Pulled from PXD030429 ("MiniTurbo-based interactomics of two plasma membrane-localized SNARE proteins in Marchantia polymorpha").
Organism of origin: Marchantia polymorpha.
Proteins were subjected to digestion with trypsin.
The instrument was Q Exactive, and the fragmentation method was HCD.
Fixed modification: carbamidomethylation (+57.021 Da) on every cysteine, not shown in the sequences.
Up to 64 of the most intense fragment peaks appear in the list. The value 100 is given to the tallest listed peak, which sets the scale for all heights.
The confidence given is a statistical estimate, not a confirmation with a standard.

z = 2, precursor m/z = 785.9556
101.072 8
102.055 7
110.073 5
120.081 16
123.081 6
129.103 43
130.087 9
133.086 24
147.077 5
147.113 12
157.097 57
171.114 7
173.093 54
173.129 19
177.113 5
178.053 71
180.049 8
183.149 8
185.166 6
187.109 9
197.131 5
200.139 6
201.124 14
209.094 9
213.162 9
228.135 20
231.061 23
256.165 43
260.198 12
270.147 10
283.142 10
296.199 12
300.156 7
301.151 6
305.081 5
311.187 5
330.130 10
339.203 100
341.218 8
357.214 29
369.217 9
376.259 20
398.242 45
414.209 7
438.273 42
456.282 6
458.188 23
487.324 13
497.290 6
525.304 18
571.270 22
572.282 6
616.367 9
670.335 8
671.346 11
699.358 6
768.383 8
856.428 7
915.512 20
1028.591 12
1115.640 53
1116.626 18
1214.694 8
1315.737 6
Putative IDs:
#1 [Carbamyl]-IVTVSLEGLENILK: fairly confident
Modified residues: carbamylation on the N-terminus
Elemental formula: C70H123N17O23
Calculated monoisotopic mass: 1569.8978 Da
Error: -0.7 ppm
Taxon: Marchantia polymorpha
Measured neutral mass: 1569.897 Da
Stretches of unproven order: E7-L9, N11-I12
Annotated peaks:
102.055 → imm. E
129.103 → a1
130.087 → y1-NH3
147.113 → y1
157.097 → b1
171.114 → int(GL)
173.129 → int(VT-CO)
187.109 → int(VS)
200.139 → int(NI-CO)
201.124 → int(VT)
228.135 → int(NI)
256.165 → b2
260.198 → y2
300.156 → int(LEG)
339.203 → b3-H2O
341.218 → int(NIL)
357.214 → b3
438.273 → b4-H2O
456.282 → b4
487.324 → y4
525.304 → b5-H2O
616.367 → y5
915.512 → y8
1028.591 → y9
1115.640 → y10
1214.694 → y11
1315.737 → y12